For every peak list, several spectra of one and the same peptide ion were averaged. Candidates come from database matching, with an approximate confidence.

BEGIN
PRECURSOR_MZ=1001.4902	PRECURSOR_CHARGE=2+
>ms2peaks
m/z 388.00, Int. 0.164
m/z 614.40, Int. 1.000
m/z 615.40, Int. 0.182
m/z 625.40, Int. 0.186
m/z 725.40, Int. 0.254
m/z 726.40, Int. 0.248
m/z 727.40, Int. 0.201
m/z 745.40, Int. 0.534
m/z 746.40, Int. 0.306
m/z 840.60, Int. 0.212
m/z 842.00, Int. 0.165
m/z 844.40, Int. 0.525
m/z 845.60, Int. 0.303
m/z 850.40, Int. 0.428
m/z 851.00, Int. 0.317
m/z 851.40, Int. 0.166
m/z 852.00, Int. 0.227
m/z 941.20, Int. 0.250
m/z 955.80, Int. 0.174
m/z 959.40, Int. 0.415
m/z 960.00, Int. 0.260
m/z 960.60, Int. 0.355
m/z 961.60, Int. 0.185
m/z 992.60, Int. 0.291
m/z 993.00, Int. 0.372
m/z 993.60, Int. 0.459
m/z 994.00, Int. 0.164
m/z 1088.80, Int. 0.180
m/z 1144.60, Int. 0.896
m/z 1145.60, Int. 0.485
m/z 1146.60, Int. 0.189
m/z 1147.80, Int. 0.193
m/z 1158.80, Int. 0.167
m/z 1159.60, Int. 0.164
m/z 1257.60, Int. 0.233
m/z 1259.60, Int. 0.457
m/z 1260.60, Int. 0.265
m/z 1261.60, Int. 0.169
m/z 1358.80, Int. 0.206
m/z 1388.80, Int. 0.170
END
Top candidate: SNTPIMVDGKDVMPEVNR
Probability correct: 99%
Modified residues: none; Residues whose order the peaks leave open: S1-T3, P4-M6, G9-K10, P14-R18
Peak labels: {"y5": 614.40, "y6": 745.40, "y7": 844.40, "y8": 959.40, "y10": 1144.60, "y11": 1259.60, "y12": 1358.80, "y15^2": 850.40, "b12": 1257.60, "b13": 1388.80, "b7-H2O": 725.40, "parent-H2O^2": 992.60, "y5 M+1": 615.40, "y6 M+1": 746.40, "y7 M+1": 845.60, "y10 M+1": 1145.60, "y11 M+1": 1260.60}

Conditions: Sampled organism(s): Danio rerio. MS2 fragmentation method: CID. Fragment m/z values are accurate only to about 0.5.